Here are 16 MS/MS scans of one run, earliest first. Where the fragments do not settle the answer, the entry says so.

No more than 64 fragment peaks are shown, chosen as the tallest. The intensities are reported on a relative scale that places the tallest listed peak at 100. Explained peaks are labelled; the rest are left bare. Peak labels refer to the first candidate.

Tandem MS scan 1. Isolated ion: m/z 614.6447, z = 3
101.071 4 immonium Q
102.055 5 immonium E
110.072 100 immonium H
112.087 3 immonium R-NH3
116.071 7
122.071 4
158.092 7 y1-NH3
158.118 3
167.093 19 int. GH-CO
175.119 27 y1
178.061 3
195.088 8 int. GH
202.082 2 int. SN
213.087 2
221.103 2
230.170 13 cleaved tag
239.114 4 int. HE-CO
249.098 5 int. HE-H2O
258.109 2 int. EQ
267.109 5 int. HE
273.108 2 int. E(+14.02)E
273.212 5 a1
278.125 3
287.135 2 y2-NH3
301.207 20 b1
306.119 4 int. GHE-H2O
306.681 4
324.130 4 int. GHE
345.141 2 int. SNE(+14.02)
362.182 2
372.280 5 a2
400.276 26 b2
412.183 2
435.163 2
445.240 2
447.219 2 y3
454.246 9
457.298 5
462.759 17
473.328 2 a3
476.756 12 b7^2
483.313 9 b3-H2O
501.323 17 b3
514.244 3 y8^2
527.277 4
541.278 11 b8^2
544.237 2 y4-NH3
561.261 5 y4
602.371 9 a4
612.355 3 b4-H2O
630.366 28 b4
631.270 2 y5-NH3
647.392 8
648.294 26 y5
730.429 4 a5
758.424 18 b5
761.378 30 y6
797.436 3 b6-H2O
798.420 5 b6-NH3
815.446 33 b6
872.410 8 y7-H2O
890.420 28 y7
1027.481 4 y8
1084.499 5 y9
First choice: (+229.16)-AVTEQGHELSNE(+14.02)ER, probability 75%; or (+229.16)-AVTEQGHELSNEE(+14.02)R, probability 10%
The site of the modification is ambiguous.
Protein match: 14-3-3 protein beta/alpha (Ywhab, Q9CQV8)
Protein positions: 30-43

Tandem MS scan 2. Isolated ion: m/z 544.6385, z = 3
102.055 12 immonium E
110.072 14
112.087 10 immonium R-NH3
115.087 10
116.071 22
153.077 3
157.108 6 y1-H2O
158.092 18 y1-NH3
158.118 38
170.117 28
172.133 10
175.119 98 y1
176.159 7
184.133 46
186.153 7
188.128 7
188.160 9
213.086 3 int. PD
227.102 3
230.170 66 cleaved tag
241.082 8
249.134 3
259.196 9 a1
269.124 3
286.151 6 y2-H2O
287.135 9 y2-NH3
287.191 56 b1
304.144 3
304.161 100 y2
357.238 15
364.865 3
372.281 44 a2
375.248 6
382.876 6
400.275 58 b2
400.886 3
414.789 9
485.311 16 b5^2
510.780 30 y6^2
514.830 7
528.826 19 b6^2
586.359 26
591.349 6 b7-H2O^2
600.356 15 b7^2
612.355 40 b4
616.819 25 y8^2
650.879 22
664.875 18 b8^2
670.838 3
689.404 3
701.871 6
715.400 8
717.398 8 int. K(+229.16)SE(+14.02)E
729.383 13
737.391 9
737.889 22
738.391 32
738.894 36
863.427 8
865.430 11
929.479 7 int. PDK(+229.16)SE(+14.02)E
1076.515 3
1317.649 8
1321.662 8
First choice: (+229.16)-GLPDK(+229.16)SE(+14.02)EER, probability 80%; or (+229.16)-GLPDK(+229.16)SEE(+14.02)ER, probability 10%
The site of the modification is ambiguous.
Protein match: Voltage-dependent L-type calcium channel subunit alpha-1S (Cacna1s, Q02789)
Protein positions: 689-698

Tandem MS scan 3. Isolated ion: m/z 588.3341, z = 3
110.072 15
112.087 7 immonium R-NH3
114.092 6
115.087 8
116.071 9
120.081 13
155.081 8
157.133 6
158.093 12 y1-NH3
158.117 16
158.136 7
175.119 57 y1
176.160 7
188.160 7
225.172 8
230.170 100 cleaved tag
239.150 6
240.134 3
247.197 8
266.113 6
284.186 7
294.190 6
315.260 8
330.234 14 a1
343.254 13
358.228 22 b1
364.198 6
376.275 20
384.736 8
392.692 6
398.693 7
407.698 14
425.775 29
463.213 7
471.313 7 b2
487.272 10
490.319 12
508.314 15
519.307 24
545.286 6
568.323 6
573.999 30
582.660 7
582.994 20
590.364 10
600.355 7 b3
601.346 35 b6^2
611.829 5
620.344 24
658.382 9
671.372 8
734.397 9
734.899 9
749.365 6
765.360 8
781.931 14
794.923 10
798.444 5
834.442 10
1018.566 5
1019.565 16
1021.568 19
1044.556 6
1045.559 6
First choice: (+229.16)-QLEEK(+229.16)DRVMR at M+1, probability 90%
Elemental formula: C69[13C]8H134N20[15N]2O22S
Cleavages seen: 5 of 9
Protein match: MICOS complex subunit Mic19 (Chchd3, Q9CRB9)
Protein positions: 126-135

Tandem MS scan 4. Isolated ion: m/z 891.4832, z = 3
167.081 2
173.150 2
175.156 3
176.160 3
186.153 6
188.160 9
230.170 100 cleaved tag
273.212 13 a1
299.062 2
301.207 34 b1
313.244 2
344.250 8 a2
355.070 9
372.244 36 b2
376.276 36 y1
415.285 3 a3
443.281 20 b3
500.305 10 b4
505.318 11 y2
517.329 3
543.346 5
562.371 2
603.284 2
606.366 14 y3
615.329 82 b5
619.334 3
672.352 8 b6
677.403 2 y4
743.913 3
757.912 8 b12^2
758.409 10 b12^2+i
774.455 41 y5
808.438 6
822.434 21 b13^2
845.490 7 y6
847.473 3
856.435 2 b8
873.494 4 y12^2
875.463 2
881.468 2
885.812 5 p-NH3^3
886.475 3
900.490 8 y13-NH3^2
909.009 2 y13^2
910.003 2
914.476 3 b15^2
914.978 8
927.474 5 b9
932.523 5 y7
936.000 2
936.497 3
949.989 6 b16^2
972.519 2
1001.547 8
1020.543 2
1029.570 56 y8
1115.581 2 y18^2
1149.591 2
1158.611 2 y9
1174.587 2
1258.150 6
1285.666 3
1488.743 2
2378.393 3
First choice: (+229.16)-AAAGDGPSASE(+14.02)K(+229.16)EPSAPATEK(+229.16), probability 85%
Elemental formula: C106[13C]12H193N26[15N]3O40
Precursor error: +0.2 ppm
Cleavages seen: 17 of 20
Protein match: Myosin light chain kinase 2, skeletal/cardiac muscle (Mylk2, Q8VCR8)
Protein positions: 23-43

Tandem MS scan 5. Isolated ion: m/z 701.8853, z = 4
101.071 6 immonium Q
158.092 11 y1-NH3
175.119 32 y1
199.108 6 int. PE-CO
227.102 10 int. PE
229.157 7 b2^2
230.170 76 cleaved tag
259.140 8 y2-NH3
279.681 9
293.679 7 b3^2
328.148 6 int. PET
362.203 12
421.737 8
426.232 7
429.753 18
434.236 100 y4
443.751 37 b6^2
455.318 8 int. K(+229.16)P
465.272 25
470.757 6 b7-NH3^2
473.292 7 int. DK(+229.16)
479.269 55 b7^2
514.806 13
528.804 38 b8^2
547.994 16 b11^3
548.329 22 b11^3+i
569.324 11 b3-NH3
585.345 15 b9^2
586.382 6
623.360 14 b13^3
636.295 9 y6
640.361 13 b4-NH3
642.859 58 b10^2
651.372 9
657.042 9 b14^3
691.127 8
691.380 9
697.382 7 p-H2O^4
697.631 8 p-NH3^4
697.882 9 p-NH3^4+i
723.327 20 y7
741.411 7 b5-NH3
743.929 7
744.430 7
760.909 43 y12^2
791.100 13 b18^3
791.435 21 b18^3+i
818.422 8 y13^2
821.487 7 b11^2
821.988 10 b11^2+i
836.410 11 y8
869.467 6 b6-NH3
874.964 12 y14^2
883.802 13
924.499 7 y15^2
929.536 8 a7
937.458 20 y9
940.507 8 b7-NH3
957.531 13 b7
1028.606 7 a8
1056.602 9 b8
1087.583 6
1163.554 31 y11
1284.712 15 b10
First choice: (+229.16)-AREATQAVLDK(+229.16)PETLSSDASTR, probability 99%
Elemental formula: C112[13C]8H204N32[15N]2O42
Precursor error: +1.4 ppm
Cleavages seen: 14 of 21
Protein match: Very long-chain specific acyl-CoA dehydrogenase, mitochondrial (Acadvl, P50544)
Protein positions: 42-63

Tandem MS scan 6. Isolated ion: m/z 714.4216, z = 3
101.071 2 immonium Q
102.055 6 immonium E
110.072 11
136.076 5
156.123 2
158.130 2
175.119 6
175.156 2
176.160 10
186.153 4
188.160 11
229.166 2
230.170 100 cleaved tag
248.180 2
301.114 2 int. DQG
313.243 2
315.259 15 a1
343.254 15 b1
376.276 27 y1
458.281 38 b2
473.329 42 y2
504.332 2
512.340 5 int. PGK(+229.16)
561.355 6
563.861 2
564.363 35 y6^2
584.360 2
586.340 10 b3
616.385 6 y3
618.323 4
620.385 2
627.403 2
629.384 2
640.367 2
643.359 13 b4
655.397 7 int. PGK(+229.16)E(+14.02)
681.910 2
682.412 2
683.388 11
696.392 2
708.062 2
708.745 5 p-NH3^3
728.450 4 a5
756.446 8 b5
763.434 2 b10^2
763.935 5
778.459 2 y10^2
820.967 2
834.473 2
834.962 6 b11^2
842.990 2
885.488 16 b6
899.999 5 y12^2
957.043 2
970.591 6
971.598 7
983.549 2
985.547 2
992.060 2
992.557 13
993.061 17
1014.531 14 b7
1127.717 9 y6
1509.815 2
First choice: (+229.16)-IDQGLEEPGK(+229.16)E(+14.02)PK(+229.16), probability 90%
Elemental formula: C87[13C]12H164N19[15N]3O29
Precursor error: +3.8 ppm
Cleavages seen: 10 of 12
Protein match: Nestin (Nes, Q6P5H2)
Protein positions: 1390-1402

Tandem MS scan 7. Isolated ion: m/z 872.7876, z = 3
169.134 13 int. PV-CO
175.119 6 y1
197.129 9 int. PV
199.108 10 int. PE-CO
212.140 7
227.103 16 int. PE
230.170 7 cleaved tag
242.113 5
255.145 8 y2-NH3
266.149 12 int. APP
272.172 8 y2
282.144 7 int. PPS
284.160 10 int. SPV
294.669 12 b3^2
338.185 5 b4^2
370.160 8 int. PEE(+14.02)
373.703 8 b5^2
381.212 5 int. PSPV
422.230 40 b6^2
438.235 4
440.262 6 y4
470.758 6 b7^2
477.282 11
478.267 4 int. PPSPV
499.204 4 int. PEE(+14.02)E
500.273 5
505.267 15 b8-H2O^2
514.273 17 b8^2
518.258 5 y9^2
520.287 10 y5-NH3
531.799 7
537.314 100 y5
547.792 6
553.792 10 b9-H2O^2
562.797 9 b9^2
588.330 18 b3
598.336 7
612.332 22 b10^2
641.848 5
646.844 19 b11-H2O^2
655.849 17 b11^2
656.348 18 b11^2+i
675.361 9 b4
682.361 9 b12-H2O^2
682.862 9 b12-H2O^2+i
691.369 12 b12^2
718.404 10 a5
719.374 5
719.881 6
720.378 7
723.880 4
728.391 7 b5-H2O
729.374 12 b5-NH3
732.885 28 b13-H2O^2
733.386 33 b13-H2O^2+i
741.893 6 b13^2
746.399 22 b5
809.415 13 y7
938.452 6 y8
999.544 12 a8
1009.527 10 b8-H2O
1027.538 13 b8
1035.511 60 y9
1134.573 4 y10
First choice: (+229.16)-RSDSAPPSPVSATVPEE(+14.02)EPPAPR, probability 45%; or (+229.16)-RSDSAPPSPVSATVPEEE(+14.02)PPAPR, probability 45%
The site of the modification is ambiguous.
Protein match: Junctophilin-2 (Jph2, Q9ET78)
Protein positions: 590-612

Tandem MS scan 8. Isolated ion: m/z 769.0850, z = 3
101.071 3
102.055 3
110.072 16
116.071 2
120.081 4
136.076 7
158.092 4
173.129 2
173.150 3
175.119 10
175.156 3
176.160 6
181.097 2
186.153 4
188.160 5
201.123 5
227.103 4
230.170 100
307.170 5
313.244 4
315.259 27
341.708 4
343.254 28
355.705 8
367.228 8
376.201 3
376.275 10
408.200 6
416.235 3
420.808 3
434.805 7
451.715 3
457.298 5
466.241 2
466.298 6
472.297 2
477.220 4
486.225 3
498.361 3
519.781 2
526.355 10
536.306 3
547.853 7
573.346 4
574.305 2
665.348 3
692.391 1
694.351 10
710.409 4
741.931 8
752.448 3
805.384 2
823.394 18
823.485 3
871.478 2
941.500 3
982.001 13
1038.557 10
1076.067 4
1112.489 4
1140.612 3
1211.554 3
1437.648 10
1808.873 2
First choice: none found

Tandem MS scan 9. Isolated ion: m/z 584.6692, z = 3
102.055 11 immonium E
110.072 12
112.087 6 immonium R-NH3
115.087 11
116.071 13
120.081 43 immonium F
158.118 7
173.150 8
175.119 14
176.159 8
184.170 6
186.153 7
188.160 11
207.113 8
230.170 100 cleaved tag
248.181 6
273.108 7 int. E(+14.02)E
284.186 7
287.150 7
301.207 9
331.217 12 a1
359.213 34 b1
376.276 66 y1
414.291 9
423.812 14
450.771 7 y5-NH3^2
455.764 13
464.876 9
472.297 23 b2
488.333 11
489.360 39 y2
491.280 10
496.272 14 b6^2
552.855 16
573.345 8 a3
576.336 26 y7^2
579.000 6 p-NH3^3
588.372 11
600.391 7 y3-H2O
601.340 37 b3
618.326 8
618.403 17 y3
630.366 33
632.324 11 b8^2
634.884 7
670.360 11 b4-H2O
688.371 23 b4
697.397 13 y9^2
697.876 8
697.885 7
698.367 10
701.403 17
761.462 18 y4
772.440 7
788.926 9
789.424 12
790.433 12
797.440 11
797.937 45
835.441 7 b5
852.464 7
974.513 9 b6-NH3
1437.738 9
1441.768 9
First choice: (+229.16)-ELESFRE(+14.02)ELK(+229.16), probability 90%
Elemental formula: C73[13C]8H132N16[15N]2O24
Precursor error: -0.8 ppm
Cleavages seen: 9 of 9
Protein match: Alpha-2-macroglobulin receptor-associated protein (Lrpap1, P55302)
Protein positions: 276-285

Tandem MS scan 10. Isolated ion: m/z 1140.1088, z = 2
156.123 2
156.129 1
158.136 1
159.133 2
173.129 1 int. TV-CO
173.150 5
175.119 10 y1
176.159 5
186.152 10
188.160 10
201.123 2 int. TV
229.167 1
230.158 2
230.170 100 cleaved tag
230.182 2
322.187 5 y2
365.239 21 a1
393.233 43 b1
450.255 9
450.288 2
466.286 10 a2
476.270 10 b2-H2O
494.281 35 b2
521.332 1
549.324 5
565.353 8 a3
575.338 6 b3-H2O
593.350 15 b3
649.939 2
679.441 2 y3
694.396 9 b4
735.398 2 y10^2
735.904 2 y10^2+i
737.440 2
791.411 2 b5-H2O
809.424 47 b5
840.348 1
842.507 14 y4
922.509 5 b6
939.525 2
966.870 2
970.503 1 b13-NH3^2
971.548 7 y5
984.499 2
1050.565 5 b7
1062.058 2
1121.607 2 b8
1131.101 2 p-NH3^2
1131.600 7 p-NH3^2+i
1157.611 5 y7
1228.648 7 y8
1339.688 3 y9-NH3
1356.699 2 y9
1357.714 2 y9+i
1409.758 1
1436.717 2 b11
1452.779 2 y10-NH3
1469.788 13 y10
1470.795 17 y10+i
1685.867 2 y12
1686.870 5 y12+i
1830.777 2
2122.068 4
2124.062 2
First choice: (+229.16)-YTVTDLQAGEEYK(+229.16)FR at M+1, probability 99%
Elemental formula: C98[13C]8H162N22[15N]2O31
Cleavages seen: 13 of 14
Protein match: Titin (Ttn, A2ASS6)
Protein positions: 30102-30116

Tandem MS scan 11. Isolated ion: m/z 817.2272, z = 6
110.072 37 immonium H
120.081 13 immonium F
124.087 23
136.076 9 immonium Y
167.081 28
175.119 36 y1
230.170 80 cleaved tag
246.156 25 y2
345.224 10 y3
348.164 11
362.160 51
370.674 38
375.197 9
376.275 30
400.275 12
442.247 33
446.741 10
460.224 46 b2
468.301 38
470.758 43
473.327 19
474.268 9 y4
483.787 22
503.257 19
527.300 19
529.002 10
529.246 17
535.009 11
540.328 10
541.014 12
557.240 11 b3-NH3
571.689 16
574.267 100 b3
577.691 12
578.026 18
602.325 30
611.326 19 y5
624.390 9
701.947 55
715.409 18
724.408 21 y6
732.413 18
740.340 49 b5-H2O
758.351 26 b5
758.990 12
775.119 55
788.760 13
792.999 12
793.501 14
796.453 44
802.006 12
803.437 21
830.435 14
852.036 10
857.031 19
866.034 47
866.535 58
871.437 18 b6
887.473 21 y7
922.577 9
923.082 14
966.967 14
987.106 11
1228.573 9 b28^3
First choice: (+229.16)-DDNPSLPPFERPEAEAM(+15.99)C(+57.02)TSFK(+229.16)ENPTTFMGHYLHEVAR at M+3, probability 35%; or (+229.16)-DDNPSLPPFERPEAEAMC(+57.02)TSFK(+229.16)ENPTTFM(+15.99)GHYLHEVAR at M+3, probability 30%; or (+229.16)-DDNPSLPPFERPEAEAMC(+57.02)TSFK(+229.16)EN(+0.98)PTTFM(+15.99)GHYLHEVAR at M+2, probability 5%

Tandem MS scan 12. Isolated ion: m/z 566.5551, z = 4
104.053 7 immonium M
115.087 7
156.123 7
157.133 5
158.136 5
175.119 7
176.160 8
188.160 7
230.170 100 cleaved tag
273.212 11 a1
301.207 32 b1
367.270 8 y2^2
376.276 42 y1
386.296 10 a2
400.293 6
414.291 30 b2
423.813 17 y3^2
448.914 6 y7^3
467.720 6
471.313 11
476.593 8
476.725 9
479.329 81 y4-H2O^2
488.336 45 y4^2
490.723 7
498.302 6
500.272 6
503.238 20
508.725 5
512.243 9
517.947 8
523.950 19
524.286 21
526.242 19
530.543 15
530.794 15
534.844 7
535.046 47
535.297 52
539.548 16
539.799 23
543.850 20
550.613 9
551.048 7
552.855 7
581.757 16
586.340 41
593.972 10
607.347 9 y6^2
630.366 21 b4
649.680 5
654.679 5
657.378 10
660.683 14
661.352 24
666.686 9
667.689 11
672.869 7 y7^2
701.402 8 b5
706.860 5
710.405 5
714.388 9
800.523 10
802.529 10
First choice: (+229.16)-AITDAAM(+15.99)MAEELK(+229.16)K(+229.16) plus a calcium ion in place of two protons (+37.947 Da), site not determined, probability 80%; or (+229.16)-AITDAAMM(+15.99)AEELK(+229.16)K(+229.16) + a calcium ion in place of two protons (+37.947 Da) (site open), probability 10%
The site of the modification is ambiguous.

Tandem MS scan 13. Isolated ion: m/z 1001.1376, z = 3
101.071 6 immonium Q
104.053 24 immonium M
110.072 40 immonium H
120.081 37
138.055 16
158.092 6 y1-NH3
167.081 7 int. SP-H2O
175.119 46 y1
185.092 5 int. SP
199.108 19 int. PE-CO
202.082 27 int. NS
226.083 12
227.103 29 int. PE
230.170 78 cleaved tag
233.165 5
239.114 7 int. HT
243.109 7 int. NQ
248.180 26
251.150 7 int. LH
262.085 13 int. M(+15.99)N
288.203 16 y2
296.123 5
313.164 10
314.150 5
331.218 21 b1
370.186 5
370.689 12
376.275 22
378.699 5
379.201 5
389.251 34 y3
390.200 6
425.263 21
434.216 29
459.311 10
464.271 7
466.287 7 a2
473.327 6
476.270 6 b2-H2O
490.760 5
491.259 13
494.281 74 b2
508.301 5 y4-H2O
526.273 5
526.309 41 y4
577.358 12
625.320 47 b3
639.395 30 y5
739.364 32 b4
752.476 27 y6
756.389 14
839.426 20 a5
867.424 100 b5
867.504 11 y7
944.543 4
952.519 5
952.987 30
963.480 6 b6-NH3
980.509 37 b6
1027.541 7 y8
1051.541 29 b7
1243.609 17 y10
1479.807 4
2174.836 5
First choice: (+229.16)-TYMNQLAM(+15.99)NSPEMSEC(+57.02)DILHTLR at M+2, probability 45%; or (+229.16)-TYMNQLAMNSPEM(+15.99)SEC(+57.02)DILHTLR at M+2, probability 45%; or (+229.16)-TYMNQLAMNSP(+15.99)EMSEC(+57.02)DILHTLR at M+2, probability 5%
The site of the modification is ambiguous.
Protein match: E3 ubiquitin-protein ligase UBR4 (Ubr4, A2AN08)
Protein positions: 1018-1040

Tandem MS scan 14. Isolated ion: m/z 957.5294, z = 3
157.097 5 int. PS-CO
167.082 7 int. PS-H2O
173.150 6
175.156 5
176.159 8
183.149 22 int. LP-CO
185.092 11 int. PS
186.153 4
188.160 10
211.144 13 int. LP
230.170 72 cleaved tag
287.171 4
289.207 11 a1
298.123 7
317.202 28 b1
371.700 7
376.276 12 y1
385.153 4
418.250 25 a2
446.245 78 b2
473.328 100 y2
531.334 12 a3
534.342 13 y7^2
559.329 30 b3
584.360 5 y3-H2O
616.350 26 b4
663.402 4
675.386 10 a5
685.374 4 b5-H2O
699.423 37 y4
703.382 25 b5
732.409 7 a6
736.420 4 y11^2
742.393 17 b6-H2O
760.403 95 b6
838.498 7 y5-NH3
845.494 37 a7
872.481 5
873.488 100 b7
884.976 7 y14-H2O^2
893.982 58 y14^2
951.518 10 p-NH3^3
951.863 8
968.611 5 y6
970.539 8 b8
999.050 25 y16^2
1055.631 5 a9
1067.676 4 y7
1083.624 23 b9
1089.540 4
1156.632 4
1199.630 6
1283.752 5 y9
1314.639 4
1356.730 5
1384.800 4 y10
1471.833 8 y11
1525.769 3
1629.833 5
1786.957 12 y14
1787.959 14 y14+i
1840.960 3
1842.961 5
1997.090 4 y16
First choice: (+229.16)-SELGSGLPLPSMSTSEVLRPEPK(+229.16) at M+1, probability 99%
Elemental formula: C120[13C]8H215N29[15N]2O40S
Cleavages seen: 17 of 22
Protein match: Cardiomyopathy-associated protein 5 (Cmya5, E9QLJ0)
Protein positions: 1504-1526

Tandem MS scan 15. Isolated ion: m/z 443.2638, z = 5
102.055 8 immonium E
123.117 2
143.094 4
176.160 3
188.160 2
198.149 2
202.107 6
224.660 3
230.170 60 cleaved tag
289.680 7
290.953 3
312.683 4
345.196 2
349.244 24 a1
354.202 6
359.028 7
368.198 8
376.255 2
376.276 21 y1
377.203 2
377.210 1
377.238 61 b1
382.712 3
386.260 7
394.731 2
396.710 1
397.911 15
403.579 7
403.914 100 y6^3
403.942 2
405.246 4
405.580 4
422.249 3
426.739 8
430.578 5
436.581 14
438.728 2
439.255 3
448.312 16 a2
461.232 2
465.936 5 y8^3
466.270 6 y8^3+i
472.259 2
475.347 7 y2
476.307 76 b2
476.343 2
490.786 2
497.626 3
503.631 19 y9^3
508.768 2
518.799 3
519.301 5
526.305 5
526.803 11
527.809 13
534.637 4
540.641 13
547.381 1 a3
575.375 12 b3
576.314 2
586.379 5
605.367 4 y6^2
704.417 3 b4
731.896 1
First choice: (+229.16)-FVVELADPK(+229.16)LEVK(+229.16) + a calcium ion in place of two protons (+37.947 Da) (site open), probability 90%
Protein match: Myosin-binding protein C, slow-type (Mybpc1, A0A571BEN1)
Protein positions: 259-271

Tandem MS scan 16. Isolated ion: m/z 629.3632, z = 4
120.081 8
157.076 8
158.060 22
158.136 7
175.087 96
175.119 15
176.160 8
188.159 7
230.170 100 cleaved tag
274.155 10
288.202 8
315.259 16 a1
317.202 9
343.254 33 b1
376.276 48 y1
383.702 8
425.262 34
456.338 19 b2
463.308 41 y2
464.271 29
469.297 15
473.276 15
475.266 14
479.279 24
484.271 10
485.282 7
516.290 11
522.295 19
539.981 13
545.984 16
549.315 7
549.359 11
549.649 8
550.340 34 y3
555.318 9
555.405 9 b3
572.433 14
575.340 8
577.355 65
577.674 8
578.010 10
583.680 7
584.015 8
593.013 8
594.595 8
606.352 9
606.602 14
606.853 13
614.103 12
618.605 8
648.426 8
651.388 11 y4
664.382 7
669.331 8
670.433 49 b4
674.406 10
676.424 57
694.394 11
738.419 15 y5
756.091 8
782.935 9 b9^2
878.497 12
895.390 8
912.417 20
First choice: (+229.16)-IIVDELK(+229.16)QEVISTSSK(+229.16) plus a calcium ion in place of two protons (+37.947 Da), site not determined, probability 90%
Protein match: Small ribosomal subunit protein RACK1 (Rack1, P68040)
Protein positions: 265-280

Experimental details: Origin (species): Mus musculus. The sample: strain: C57BL/6 background; material: tibialis anterior muscle; health: mixed: healthy and Duchenne muscular dystrophy models; multiplexed genotypes: wild type, mdx, mdx52 (3 mice each); fraction: IEF fraction 63. Digestion protease: trypsin. Instrument and fragmentation method: Q Exactive, HCD.